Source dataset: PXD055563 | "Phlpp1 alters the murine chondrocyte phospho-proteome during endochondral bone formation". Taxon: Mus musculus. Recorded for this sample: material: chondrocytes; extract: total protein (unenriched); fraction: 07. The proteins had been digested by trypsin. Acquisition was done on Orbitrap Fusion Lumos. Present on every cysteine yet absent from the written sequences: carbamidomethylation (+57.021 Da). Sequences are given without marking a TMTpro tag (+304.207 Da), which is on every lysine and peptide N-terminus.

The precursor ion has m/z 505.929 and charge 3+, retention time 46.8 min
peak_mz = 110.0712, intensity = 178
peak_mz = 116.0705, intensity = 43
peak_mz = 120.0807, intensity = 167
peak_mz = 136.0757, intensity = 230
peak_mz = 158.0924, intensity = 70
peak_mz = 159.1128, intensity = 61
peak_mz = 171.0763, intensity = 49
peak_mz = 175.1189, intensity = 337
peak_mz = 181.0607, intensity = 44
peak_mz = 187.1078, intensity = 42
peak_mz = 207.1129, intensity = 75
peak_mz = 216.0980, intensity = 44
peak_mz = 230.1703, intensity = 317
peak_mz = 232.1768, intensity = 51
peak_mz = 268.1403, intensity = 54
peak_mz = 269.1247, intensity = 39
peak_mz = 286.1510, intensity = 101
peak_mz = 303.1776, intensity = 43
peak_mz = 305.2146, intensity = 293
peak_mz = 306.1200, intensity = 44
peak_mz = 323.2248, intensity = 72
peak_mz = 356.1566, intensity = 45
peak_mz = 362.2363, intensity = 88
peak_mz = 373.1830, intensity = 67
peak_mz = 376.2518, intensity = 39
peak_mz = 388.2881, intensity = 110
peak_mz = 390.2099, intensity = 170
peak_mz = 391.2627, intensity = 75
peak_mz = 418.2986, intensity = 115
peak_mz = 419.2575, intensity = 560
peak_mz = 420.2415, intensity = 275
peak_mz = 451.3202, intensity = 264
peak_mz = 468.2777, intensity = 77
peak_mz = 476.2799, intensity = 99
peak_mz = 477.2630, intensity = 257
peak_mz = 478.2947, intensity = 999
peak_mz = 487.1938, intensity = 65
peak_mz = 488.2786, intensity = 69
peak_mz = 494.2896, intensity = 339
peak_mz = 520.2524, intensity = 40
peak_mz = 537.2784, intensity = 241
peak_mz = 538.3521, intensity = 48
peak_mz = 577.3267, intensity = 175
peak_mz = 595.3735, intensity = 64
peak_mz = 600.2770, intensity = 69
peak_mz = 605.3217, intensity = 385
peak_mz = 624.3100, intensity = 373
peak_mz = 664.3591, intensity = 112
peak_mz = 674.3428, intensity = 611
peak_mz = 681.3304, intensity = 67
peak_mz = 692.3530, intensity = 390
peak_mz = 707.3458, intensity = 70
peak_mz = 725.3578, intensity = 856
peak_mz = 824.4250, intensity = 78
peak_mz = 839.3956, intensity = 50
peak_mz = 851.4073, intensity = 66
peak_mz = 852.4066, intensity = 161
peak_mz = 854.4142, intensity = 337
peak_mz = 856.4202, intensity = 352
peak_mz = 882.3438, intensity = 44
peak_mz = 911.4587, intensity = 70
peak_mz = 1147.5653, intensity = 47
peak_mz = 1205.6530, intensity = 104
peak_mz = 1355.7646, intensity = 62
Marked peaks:
175.1189,y1 +R
303.1776,y2 +Q
390.2099,y3 +S
537.2784,y4 +F
624.3100,y5 +S
725.3578,y6 +T
824.4250,y7 +V
911.4587,y8 +S
420.2415,b1 +D
477.2630,b2 +G
605.3217,b3 +Q
692.3530,b4 +S
158.0924,y1-NH3
286.1510,y2-NH3
373.1830,y3-NH3
707.3458,y6-H2O
674.3428,b4-H2O
577.3267,a3
664.3591,a4
159.1128,int. SV-CO
187.1078,int. SV
216.0980,int. QS
120.0807,imm(F)
305.2146,cleaved tag
Assignment: DGQSVTSFSQR
Match confidence: 99%
Competing matches: none in contention
Theoretical neutral mass: 1514.7650 Da; Bond coverage: 10 of 10; Source protein: Chondroitin sulfate proteoglycan 4 (Cspg4, Q8VHY0); Location: 1185-1195; Taxon: Mus musculus; Precursor neutral mass: 1514.765 Da; Residues the ladder does not order: none